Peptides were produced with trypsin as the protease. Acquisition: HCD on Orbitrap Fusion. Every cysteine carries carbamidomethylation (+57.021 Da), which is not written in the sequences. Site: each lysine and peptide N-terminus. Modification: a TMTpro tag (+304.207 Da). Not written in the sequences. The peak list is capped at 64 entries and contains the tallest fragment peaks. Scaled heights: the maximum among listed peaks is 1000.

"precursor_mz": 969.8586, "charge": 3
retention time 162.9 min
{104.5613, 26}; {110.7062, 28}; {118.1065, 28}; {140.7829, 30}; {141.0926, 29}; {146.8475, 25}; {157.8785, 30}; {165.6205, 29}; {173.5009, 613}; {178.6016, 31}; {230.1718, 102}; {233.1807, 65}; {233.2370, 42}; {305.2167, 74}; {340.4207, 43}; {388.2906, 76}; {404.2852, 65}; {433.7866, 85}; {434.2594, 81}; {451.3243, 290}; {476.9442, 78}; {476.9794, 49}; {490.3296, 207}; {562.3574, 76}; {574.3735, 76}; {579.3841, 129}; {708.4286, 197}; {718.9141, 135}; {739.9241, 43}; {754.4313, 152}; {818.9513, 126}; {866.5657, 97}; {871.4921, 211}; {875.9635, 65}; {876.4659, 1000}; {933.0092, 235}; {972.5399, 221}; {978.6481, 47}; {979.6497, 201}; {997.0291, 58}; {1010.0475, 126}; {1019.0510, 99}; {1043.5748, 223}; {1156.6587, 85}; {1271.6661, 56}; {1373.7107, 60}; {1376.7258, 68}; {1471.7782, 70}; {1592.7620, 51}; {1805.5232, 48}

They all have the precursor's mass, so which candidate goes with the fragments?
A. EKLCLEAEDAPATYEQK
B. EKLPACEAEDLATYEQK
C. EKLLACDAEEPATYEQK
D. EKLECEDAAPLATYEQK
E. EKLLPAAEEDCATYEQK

Answer: B
The b and y ions that match come to 13 for A, 20 for B, 13 for C, 15 for D and 13 for E.

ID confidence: high
Labelled peaks:
intact tag 305.2167
b2++ 433.7866
b1+ 434.2594
y1+ 451.3243
b3++ 490.3296
y2-NH3+ 562.3574
b5++ 574.3735
y2+ 579.3841
y3+ 708.4286
b7++ 718.9141
b8++ 754.4313
b9++ 818.9513
b2+ 866.5657
y4+ 871.4921
b10++ 876.4659
b11++ 933.0092
y5+ 972.5399
b3+ 979.6497
b13-H2O++ 1010.0475
b13++ 1019.0510
y6+ 1043.5748
y7+ 1156.6587
y10+ 1471.7782